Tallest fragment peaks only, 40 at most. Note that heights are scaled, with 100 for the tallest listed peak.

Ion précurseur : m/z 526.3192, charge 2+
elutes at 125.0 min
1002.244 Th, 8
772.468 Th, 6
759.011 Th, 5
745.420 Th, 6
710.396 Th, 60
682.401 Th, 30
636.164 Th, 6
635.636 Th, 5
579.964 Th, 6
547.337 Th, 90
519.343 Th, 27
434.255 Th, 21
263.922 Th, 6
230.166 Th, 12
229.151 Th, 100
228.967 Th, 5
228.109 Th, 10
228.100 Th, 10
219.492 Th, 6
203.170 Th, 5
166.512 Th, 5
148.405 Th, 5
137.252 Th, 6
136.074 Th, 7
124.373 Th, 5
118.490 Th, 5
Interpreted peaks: immonium Y = 136.07, y2 = 229.15, b2 = 434.26, a3 = 519.34, b3 = 547.34, b4 = 710.40
Peptide candidates: {"(+229.16)-FGLYLPL": "80%"}

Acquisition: This one is from Mus musculus. Striatal proteins digested on S-Trap with trypsin/LysC, TMT 11-plex labelled, pooled, high-pH reversed-phase fractionated into 24 fractions; nanoLC on C18 with Orbitrap Exploris 240 plus FAIMS Pro (CV -45/-60), HCD MS/MS. The sample: run type: fraction series; material: striatum; mixed conditions: vehicle + L-dopa and sitagliptin + L-dopa; fraction: fraction 03. Peptides were produced with trypsin as the protease. Instrument: Orbitrap Exploris 240, HCD.